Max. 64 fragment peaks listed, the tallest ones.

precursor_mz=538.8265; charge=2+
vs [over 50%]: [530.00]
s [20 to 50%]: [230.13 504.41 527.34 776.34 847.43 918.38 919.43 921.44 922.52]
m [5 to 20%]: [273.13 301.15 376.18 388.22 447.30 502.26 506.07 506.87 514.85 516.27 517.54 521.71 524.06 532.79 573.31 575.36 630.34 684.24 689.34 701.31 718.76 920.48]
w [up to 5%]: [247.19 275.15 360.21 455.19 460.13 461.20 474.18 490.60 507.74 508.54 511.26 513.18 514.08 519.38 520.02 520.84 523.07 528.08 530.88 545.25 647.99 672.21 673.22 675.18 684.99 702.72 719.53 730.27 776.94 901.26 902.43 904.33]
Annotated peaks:
mz,ion
376.18,y1 +K[TMT6plex]
447.30,y2 +A
504.41,y3 +G
575.36,y4 +A
689.34,y5 +N
776.34,y6 +S
301.15,b1 +[TMT6plex]-A
388.22,b2 +S
502.26,b3 +N
573.31,b4 +A
630.34,b5 +G
701.31,b6 +A
684.24,b6-NH3
273.13,a1
360.21,a2
474.18,a3
530.00,prec-H2O++
Sequences that fit:
1. [TMT6plex]-ASNAGAK[TMT6plex] (99%)
Modified residues: a TMT 6/10/11-plex tag on the N-terminus and a TMT 6/10/11-plex tag on K7
Calculated mass: 1075.6392 Da
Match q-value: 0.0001
Protein: Cortactin-binding protein 2 (Cttnbp2, B9EJA2)
Position in protein: 562-568
Measured neutral mass: 1075.638 Da

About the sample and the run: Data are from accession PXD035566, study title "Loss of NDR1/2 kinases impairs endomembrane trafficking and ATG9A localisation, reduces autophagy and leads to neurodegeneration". Sample organism: Mus musculus. Experimental condition: strain: C57BL/6J background; material: hippocampus; time: postnatal day 20; extract: total proteome (phospho-enrichment flow-through), high-pH reversed-phase fraction; tmt mix: 5 control and 5 Ndr1/2 double knockout hippocampi; fraction: high-pH fraction 4. Enzyme: trypsin. MS/MS on Orbitrap Eclipse, fragmentation by CID. Low-resolution MS/MS; allow 0.5 m/z on fragment masses.